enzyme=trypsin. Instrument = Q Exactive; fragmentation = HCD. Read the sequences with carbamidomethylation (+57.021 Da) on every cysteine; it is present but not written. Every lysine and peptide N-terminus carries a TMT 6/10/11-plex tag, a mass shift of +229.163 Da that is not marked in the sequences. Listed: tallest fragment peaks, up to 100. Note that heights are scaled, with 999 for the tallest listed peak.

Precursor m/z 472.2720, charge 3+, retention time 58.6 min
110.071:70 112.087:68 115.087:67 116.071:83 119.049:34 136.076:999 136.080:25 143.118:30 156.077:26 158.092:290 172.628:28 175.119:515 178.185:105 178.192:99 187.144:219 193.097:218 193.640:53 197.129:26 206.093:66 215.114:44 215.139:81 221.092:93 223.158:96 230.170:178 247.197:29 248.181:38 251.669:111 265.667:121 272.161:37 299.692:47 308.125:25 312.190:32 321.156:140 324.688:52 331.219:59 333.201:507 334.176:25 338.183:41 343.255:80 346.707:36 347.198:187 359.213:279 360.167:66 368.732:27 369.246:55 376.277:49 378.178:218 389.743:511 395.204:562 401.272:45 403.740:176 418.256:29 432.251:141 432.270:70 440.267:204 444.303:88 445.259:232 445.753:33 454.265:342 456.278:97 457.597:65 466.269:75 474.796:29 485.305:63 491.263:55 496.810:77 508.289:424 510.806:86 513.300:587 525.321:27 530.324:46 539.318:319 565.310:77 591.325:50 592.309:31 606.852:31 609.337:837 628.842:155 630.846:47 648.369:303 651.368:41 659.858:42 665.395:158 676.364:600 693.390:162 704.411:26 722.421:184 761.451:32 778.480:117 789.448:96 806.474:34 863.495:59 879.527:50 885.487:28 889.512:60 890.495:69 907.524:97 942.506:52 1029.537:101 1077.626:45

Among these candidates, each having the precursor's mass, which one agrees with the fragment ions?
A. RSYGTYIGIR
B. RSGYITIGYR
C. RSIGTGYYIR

B
Matches (b and y ions) = 7 for A, 21 for B and 4 for C.

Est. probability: 0.99
What each peak is:
  175.119 y1+
  338.183 y2+
  395.204 y3+
  508.289 y4+
  609.337 y5+
  722.421 y6+
  885.487 y7+
  942.506 y8+
  1029.537 y9+
  193.640 b1++
  530.324 b3+
  265.667 b3++
  693.390 b4+
  347.198 b4++
  806.474 b5+
  403.740 b5++
  907.524 b6+
  454.265 b6++
  510.806 b7++
  1077.626 b8+
  539.318 b8++
  158.092 y1-NH3+
  321.156 y2-NH3+
  378.178 y3-NH3+
  491.263 y4-NH3+
  591.325 y5-H2O+
  592.309 y5-NH3+
  704.411 y6-H2O+
  456.278 b2-NH3+
  513.300 b3-NH3+
  676.364 b4-NH3+
  789.448 b5-NH3+
  889.512 b6-H2O+
  890.495 b6-NH3+
  445.259 b6-H2O++
  445.753 b6-NH3++
  665.395 a4+
  778.480 a5+
  879.527 a6+
  466.269 precursor-H2O+++
  187.144 int. IT-CO
  193.097 int. GY-CO
  197.129 int. IT-H2O
  215.139 int. IT
  221.092 int. GY
  272.161 int. TIG
  308.125 int. SGY
  334.176 int. GYI
  112.087 immonium R-NH3
  136.076 immonium Y
  230.170 tag ion